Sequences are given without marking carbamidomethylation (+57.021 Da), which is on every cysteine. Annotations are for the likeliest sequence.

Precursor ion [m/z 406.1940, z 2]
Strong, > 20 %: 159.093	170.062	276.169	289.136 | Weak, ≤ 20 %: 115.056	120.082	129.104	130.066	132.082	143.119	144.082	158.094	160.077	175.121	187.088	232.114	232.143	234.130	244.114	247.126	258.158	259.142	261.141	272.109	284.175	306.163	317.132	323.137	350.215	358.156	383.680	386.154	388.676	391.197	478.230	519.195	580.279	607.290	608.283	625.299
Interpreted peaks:
ion	m/z
y1	175.121
y2	276.169
y3	391.197
y4	478.230
y5	625.299
y1-NH3	158.094
y2-H2O	258.158
y2-NH3	259.142
y5-H2O	607.290
a2	306.163
imm F	120.082
imm W	159.093
Top candidate: WFSDTR
Confidence: 0.99
Mods: none | Chemical formula: C37H50N10O11 | Precursor mass error: +9.1 ppm | Explained intensity: 56% | From protein: Zinc fingers and homeoboxes protein 1 (ZHX1, Q9UKY1) | Protein's organism: Homo sapiens

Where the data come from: Organism(s): Homo sapiens. The peptides result from digestion with trypsin. These are HCD spectra.